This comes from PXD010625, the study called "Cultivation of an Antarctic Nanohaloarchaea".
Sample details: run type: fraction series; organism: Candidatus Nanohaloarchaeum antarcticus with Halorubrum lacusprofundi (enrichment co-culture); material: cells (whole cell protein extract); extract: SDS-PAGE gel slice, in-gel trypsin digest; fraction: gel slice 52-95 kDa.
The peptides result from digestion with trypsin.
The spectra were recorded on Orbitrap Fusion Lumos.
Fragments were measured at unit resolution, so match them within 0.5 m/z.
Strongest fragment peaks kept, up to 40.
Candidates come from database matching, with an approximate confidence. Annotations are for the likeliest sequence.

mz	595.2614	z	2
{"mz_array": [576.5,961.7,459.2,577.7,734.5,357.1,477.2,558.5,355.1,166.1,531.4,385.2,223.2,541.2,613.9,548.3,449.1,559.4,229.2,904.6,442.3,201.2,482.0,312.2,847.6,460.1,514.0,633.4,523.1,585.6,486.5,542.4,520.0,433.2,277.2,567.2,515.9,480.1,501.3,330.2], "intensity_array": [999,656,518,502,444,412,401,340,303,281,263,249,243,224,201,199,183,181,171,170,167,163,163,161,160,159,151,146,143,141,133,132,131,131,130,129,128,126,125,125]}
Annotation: 166.1 = y1; 201.2 = a2; 223.2 = y2; 229.2 = b2; 312.2 = b3-H2O; 330.2 = b3; 459.2 = b4-H2O; 477.2 = b4; 576.5 = b5; 577.7 = b5 13C; 961.7 = y8
Possible sequences:
* (+57.02)-NGTFVFEDGF (more likely than not)
Neutral mass: 1188.508 Da